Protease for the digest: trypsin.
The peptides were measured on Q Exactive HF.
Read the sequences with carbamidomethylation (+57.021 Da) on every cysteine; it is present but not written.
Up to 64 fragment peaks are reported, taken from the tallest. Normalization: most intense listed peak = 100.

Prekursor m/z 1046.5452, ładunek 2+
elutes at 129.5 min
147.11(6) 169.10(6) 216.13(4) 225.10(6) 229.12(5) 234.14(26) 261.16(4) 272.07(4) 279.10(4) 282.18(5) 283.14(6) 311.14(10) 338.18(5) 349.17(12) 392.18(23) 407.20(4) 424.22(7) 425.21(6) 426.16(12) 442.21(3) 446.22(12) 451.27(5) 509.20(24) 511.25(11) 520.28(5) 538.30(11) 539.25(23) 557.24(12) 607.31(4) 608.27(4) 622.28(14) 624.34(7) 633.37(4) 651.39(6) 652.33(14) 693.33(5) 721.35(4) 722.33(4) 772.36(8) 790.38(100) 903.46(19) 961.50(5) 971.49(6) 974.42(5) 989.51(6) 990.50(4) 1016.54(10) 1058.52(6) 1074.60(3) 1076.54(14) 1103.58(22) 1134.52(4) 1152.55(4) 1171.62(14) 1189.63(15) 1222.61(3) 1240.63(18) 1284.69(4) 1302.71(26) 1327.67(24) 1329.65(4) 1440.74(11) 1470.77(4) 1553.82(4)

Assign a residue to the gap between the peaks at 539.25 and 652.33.
Spacing 113.08 -> leucine or isoleucine (L/I), residue mass 113.08.

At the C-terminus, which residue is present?
Residue: lysine (K).

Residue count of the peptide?
18 amino acid residues.

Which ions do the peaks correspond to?
ion	m/z
y1	147.11
y2	234.14
y3	349.17
y4	509.20
y5	622.28
y6	693.33
y7	790.38
y8	903.46
y9	1016.54
y10	1103.58
y11	1240.63
y12	1327.67
y13	1440.74
y14	1553.82
b2	229.12
b3	392.18
b4	539.25
b5	652.33
b8	989.51
b9	1076.54
b10	1189.63
b11	1302.71
y2-H2O	216.13
y7-H2O	772.36
y11-H2O	1222.61
b8-H2O	971.49
b9-H2O	1058.52
b10-H2O	1171.62
b11-H2O	1284.69
a4	511.25
a5	624.34
int PA	169.10
int SH	225.10
int FL	261.16
int DY	279.10
int LPA	282.18
int YF-CO	283.14
int YF	311.14
int LSH	338.18
int YFL	424.22
int LSHS	425.21
int DYF	426.16
int PALC	442.21
int LLSH	451.27
int PALCD	557.24

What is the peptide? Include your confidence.
#1 LDYFLLSHSLLPALCDSK (0.99)

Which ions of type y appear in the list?
y1, y2, y3, y4, y5, y6, y7, y8, y9, y10, y11, y12, y13 and y14.

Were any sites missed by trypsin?
It has none.